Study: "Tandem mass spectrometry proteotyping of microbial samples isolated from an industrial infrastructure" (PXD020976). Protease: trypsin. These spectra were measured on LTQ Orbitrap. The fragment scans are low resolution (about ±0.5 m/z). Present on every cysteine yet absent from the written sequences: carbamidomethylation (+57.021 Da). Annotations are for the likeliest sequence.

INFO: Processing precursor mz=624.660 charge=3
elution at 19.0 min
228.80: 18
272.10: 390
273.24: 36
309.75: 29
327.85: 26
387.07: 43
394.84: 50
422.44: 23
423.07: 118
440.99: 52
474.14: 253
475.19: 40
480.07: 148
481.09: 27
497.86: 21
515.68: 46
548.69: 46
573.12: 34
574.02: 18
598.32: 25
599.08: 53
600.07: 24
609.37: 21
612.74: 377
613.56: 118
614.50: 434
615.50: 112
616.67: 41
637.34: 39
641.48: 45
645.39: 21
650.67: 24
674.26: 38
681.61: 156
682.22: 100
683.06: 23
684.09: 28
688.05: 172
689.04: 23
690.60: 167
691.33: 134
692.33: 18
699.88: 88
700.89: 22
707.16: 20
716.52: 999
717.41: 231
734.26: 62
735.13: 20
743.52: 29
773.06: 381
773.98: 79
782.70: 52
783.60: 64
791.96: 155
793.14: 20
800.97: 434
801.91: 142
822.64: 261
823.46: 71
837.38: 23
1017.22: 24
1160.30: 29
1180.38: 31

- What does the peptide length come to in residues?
  Residue count: 17.

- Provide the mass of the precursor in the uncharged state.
  (m/z − 1.00728) × 3 = 1870.958 Da.

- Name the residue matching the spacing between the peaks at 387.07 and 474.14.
  A residue mass of 87.03, that of serine (S), matches the observed gap of 87.07.

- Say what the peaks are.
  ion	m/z
y2	272.10
y3	387.07
b4-H2O	423.07
y4	474.14
y4 isotope	475.19
y11++	614.50
b6	645.39
y6	674.26
y12++	688.05
b13-H2O++ or b13-NH3++	691.33
b13++	699.88
y13++	716.52
b14++	743.52
y14++	773.06
b15-H2O++	791.96
b15++	800.97
y15++	822.64
y7	837.38

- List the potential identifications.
  EVVIGFGHPVYTVSDPR [almost certain, 99%]

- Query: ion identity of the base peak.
  That's y13++ at m/z 716.52, in other words the last 13 residues (GFGHPVYTVSDPR), charge 2+.

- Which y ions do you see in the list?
  y2, y3, y4, y6, y7, y11, y12, y13, y14 and y15.

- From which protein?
  Citrate synthase (prpC, A0A2P4RE38, Ralstonia pickettii), residues 267 to 283; it is shared, with other genes numbering 1.

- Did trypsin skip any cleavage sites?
  Missed sites: 0.